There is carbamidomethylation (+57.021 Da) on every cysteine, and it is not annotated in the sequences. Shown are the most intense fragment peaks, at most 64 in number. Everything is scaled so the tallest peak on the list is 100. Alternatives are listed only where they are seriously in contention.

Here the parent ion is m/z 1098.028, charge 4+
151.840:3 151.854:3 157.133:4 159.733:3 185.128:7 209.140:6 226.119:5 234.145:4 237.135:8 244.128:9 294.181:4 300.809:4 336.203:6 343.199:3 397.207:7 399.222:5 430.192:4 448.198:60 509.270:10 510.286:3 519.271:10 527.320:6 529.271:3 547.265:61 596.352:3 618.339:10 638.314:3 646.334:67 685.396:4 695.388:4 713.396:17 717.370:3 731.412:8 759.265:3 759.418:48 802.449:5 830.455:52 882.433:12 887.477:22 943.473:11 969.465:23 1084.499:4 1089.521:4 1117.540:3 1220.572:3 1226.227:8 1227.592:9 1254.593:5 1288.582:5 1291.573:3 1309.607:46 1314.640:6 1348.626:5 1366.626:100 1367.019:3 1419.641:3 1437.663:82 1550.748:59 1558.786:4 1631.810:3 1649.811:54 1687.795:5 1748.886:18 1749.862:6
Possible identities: {"ALVDKWPDFNTVVVRPQEQDMADDLDHHTNTYQIYSK": 0.90}
Bonds covered: 9 of 36
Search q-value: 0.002
Protein's organism: Rattus norvegicus
What each peak is: a2 at 157.133, b2 at 185.128, y2 at 234.145, y3 at 397.207, b4 at 399.222, y4 at 510.286, b5 at 527.320, a6 at 685.396, b6-H2O at 695.388, b6 at 713.396, y9 at 1117.540, y31+++ at 1226.227, y10 at 1254.593
Probably co-isolated: YFHVVIAGPQDSPFEGGTFK, charge 2, m/z 1098.54; its peaks: y2 at 294.181, b3 at 448.198, y5 at 509.270, b4 at 547.265, y6 at 638.314, b5 at 646.334, b6 at 759.418, b7 at 830.455, y8 at 882.433, b8 at 887.477, y9 at 969.465, y12 at 1309.607, b12 at 1314.640, y13 at 1366.626, y14 at 1437.663, y15 at 1550.748, y16 at 1649.811, y17 at 1748.886

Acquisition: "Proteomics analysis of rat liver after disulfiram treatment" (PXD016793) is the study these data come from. organism=Rattus norvegicus. Enzyme used for proteolysis: trypsin. The instrument in this experiment was Q Exactive; ions were fragmented by HCD.